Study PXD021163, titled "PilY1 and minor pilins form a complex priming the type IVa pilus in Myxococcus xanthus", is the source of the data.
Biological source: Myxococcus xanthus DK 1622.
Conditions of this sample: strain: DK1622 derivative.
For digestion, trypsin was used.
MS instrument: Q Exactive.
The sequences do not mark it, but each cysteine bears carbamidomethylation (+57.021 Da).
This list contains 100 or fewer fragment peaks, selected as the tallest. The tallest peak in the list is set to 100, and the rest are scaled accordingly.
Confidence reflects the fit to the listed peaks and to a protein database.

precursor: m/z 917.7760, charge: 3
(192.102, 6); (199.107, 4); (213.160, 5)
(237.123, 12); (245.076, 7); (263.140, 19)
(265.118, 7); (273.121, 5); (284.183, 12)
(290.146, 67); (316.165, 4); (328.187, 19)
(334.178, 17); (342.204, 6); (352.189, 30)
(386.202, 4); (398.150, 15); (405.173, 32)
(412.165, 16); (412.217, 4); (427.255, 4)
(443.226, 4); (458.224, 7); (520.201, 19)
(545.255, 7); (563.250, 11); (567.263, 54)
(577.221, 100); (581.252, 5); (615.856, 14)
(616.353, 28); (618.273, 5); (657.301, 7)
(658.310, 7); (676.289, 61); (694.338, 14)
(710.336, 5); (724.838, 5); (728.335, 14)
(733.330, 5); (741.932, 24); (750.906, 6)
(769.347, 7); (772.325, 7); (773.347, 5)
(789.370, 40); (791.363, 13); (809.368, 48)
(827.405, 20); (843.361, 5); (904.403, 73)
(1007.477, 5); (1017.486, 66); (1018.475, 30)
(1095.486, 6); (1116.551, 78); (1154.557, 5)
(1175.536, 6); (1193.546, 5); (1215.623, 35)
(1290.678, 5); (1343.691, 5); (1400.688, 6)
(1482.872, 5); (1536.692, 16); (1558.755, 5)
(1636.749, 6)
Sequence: YTSTGALDPTWGTGGAVVLDLVGDDDR (99%)
Mods: none | Formula: C119H183N31O44 | Calculated mass: 2750.3035 Da | Precursor error: +1.0 ppm | Intensity explained: 65% | Bonds covered: 18 of 26 | From protein: Conserved domain protein (MXAN_5024, Q1D2E4) | Residues: 270-296 | Organism: Myxococcus xanthus | Measured neutral mass: 2750.306 Da | Residues the ladder does not order: Y1-T2, S3-A6, P9-T10, G12-T13, G15-A16, D26-R27
Annotated peaks:
577.221: y5
1116.551: y10
904.403: y8
290.146: y2
1017.486: y9
676.289: y6
809.368: b8
789.370: y7
1215.623: y11
405.173: y3
520.201: y4
328.187: int(VLD)
1536.692: b16
694.338: b7
791.363: b8-H2O
237.123: a2
563.250: b6-H2O
265.118: b2
1400.688: y14
1175.536: b11-H2O
342.204: int(LDL)
581.252: b6
1193.546: b11
1343.691: y13
1558.755: y16
273.121: y2-NH3
213.160: int(VL)
1007.477: b10
199.107: int(PT)
427.255: int(VVLD)